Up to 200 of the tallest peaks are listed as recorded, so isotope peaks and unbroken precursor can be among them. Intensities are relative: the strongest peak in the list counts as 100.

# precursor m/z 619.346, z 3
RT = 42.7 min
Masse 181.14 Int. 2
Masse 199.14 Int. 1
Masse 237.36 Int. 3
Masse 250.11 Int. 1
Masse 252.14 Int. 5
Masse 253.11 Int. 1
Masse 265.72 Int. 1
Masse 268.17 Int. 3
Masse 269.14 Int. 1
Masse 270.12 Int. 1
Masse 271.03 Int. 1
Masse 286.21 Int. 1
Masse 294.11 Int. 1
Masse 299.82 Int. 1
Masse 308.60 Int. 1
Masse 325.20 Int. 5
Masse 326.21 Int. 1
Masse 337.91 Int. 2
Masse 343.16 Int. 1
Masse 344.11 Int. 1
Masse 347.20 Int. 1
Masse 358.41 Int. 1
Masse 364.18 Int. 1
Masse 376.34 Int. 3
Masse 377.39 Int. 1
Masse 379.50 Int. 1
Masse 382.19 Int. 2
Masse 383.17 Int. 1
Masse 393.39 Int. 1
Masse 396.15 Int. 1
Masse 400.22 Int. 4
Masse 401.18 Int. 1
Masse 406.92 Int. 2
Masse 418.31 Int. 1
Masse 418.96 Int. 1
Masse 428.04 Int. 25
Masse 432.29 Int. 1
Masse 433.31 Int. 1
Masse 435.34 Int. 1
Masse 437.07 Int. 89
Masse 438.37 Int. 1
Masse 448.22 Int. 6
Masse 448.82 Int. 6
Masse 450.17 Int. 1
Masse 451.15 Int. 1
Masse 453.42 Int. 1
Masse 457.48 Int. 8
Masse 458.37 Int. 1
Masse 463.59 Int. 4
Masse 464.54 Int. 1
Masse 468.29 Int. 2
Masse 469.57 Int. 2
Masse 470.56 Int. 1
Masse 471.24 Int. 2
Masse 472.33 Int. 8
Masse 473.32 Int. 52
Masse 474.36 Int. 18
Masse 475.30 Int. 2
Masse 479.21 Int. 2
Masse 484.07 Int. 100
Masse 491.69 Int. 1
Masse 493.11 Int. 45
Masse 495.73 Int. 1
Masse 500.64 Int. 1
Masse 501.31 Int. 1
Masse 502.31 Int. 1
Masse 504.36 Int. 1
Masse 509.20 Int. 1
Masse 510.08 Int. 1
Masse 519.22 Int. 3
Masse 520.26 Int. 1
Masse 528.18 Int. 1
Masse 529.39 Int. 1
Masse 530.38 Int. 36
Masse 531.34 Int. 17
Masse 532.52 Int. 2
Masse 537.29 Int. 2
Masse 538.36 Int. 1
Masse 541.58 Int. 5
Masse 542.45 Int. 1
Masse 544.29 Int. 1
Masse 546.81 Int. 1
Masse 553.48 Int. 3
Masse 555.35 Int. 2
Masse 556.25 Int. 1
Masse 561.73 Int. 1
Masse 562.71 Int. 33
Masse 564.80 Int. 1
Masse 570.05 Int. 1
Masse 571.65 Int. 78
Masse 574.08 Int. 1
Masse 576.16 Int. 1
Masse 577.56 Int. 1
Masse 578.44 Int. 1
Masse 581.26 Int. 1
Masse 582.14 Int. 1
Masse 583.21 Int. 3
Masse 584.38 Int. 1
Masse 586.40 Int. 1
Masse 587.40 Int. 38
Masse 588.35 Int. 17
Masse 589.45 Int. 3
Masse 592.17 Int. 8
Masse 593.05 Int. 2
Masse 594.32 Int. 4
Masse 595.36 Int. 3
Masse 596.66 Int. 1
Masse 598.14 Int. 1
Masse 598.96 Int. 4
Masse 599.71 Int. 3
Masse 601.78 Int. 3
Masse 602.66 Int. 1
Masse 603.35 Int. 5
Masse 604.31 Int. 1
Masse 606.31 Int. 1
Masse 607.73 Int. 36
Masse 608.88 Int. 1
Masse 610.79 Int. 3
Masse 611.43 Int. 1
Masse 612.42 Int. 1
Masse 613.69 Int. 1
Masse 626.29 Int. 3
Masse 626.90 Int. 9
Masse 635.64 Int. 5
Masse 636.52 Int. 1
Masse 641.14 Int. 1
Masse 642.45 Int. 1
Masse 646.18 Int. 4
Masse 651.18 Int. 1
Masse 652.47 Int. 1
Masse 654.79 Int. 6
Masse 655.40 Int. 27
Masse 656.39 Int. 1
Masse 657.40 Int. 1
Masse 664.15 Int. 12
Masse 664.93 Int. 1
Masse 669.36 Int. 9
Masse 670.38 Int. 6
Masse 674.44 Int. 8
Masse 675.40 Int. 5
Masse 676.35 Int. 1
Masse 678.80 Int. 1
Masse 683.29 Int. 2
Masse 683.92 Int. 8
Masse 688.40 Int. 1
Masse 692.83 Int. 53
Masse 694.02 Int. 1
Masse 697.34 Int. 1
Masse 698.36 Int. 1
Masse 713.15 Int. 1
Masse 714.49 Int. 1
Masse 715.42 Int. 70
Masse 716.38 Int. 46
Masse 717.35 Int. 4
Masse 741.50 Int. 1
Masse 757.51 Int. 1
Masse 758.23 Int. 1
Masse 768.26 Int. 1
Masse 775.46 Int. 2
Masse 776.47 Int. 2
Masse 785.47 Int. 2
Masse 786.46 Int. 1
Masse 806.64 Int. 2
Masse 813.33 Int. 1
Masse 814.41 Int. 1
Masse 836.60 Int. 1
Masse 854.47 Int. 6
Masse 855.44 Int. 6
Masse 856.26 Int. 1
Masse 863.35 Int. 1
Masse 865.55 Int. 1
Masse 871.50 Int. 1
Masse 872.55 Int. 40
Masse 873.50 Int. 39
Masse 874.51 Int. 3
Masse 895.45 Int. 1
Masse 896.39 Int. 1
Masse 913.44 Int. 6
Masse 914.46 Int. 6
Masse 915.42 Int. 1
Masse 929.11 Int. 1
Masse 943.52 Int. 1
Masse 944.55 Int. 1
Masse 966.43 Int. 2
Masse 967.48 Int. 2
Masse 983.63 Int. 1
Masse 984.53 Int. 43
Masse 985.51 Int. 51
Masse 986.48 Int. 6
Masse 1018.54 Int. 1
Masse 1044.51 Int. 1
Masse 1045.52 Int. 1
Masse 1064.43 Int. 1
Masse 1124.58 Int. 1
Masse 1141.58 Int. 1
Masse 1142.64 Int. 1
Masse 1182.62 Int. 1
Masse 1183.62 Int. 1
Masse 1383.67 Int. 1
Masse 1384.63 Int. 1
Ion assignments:
484.07  b8-18^2
437.07  y7^2
571.65  y10^2
715.42  b5
692.83  b13^2
473.32  y2
493.11  b8^2
984.53  b8
872.55  y7
587.40  y4
530.38  y3
428.04  y7-18^2
474.36  y2 isotope
664.15  b12^2
669.36  y12^2
592.17  b10^2
457.48  b7^2
472.33  y8^2
674.44  y5
448.22  b7-18^2
913.44  b7
519.22  b3
237.36  y2^2
376.34  y1
775.46  y6
520.26  b3 isotope
ID: (tmt)-SDSPVPTAPTSGGPK(tmt)
Estimated confidence: confident
Alternatives: nothing close
Mods: a TMT 6/10/11-plex tag on the N-terminus and a TMT 6/10/11-plex tag on K15
Intensity explained: 59%
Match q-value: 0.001
Precursor neutral mass: 1855.016 Da
Stretches of unproven order: S1-S3, P4-V5, P6-T7

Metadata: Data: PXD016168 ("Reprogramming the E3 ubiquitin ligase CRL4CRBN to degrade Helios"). Sample origin: Homo sapiens. The proteins underwent trypsin digestion. Instrument: Orbitrap Fusion Lumos (fragmentation by CID). Fragment masses are of low resolution, good to about 0.5 m/z.